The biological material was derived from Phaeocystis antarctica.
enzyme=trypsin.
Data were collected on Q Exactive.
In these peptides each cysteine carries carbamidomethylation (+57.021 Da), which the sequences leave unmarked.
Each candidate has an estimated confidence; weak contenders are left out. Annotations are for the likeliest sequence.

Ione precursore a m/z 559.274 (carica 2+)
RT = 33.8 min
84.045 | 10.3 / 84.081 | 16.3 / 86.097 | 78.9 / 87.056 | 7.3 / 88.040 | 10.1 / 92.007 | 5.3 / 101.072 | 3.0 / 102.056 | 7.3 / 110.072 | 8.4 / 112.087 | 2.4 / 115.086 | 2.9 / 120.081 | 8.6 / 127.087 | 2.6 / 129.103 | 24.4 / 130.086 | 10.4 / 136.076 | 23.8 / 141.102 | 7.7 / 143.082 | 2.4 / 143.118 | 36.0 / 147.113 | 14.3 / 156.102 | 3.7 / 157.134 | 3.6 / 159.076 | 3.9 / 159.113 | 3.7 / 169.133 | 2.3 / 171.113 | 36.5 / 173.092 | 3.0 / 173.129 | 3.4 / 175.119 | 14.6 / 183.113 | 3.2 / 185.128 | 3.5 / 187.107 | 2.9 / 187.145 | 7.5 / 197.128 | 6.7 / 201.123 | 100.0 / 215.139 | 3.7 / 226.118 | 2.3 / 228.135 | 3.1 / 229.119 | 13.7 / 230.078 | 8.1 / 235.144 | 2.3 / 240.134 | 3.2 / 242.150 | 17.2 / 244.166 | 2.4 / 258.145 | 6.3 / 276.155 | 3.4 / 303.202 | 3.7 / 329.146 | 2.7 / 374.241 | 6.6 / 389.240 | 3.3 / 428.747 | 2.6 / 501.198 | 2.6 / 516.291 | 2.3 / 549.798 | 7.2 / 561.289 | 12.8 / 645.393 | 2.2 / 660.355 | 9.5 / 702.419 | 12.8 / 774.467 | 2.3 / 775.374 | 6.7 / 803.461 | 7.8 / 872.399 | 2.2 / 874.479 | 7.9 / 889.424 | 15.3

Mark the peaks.
147.11 = y1 | 276.16 = y2 | 389.24 = y3 | 561.29 = y5 | 660.36 = y6 | 775.37 = y7 | 889.42 = y8 | 229.12 = b2 | 129.10 = y1-H2O | 130.09 = y1-NH3 | 258.15 = y2-H2O | 872.40 = y8-NH3 | 88.04 = a1 | 201.12 = a2 | 228.14 = internal IN | 230.08 = internal ND | 329.15 = internal NDV | 84.05 = imm E-H2O | 84.08 = imm K-NH3 | 86.10 = imm L/I | 87.06 = imm N | 102.06 = imm E

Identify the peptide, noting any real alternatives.
DINDVGDIEK, 99%